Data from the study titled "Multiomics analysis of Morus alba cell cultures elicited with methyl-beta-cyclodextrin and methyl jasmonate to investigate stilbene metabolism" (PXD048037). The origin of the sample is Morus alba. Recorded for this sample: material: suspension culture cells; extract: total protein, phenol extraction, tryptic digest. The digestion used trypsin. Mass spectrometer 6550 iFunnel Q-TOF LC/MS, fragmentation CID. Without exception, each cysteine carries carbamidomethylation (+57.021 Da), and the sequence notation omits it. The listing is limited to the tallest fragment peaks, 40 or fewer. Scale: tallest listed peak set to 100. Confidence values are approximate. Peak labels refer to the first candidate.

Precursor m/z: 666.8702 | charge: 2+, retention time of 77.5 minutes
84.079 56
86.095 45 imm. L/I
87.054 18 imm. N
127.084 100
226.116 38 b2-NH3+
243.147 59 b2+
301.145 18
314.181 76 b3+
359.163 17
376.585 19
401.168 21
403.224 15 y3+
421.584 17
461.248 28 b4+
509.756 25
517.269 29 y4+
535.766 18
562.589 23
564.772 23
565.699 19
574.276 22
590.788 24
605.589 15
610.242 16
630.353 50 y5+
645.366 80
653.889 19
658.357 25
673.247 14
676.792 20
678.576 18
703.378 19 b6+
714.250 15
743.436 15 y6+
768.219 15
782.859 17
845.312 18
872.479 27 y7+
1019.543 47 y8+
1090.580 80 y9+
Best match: AK[Carbamyl]AFEIINDLR
Match confidence: moderate, 80%
Other possibilities: [Carbamyl]-AKAFEIINDLR, very low, 5%
The site of the modification is ambiguous.